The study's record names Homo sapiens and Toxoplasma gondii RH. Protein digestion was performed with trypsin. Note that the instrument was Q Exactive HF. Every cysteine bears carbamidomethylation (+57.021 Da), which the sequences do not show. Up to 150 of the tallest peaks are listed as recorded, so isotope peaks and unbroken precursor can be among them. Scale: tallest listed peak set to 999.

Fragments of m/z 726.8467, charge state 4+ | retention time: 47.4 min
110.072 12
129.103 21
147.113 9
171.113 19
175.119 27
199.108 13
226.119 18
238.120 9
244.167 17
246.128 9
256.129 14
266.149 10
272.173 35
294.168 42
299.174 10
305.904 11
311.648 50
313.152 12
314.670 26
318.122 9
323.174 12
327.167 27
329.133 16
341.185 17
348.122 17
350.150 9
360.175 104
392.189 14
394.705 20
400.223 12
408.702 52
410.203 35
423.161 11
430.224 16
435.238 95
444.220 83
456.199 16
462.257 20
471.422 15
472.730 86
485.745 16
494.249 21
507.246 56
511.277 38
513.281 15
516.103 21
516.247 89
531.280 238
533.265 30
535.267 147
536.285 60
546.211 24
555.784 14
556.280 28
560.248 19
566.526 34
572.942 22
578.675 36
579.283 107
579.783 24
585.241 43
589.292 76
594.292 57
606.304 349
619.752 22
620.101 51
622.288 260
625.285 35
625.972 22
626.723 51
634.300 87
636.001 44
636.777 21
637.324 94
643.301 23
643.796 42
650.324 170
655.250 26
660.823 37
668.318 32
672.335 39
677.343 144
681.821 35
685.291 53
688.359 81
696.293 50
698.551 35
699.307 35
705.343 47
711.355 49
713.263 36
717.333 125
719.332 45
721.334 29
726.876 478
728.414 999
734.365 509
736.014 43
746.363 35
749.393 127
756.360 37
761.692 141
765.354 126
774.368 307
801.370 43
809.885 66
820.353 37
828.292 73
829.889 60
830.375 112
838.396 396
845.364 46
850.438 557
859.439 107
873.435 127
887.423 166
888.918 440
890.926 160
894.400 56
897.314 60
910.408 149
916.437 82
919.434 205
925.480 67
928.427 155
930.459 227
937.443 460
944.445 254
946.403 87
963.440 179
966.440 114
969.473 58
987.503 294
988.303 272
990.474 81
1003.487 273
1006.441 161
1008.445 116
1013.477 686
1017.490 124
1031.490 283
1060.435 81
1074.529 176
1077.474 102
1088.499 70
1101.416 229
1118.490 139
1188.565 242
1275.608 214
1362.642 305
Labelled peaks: 175.119 (y1+ +R), 435.238 (y3+ +PY), 536.285 (y4+ +T), 650.324 (y5+ +N), 749.393 (y6+ +V), 850.438 (y7+ +T), 987.503 (y8+ +H), 494.249 (y8++), 1074.529 (y9+ +S), 1188.565 (y10+ +N), 1275.608 (y11+ +S), 1362.642 (y12+ +S), 681.821 (y12++), 717.333 (y13++ +A), 774.368 (y15++ +GG), 809.885 (y16++ +A), 838.396 (y17++ +G), 888.918 (y18++ +T), 937.443 (y19++ +P), 761.692 (y24+++), 294.168 (b2+ +HR), 462.257 (b4+ +PA), 622.288 (b5+ +C), 311.648 (b5++), 719.332 (b6+ +P), 360.175 (b6++), 408.702 (b7++ +P), 887.423 (b8+ +A), 444.220 (b8++), 944.445 (b9+ +G), 472.730 (b9++), 1031.490 (b10+ +S), 516.247 (b10++), 643.796 (b13++ +PTG), 572.942 (b19+++), 969.473 (y8-H2O+), 485.745 (y8-NH3++), 765.354 (y15-H2O++), 801.370 (y16-NH3++), 829.889 (y17-NH3++), 928.427 (y19-H2O++), 1013.477 (b10-H2O+), 507.246 (b10-H2O++), 594.292 (a5+), 859.439 (a8+), 1003.487 (a10+), 171.113 (internal PT-CO), 199.108 (internal PT), 226.119 (internal PAG), 238.120 (internal PTG-H2O), 256.129 (internal PTG), 266.149 (internal PPA), 313.152 (internal NTP), 323.174 (internal PPAG), 327.167 (internal PTGA), 410.203 (internal PPAGS), 110.072 (imm(H))
What it could be:
1) HRPACPPAGSPTGAGGASSNSHTVNTPYR: very strong
Backbone bonds with an ion: 24 of 28
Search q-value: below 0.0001
Protein's organism: Toxoplasma gondii
Residues whose order the peaks leave open: H1-R2, P3-A4, P27-Y28
Probable second peptide in the scan: GGCAEHTDCINNDGAAVTCR [z=3] - 535.267 (y4+), 606.304 (y5+), 677.343 (y6+), 713.263 (b7+), 734.365 (y7+), 828.292 (b8+), 1077.474 (y10+), 1101.416 (b10+)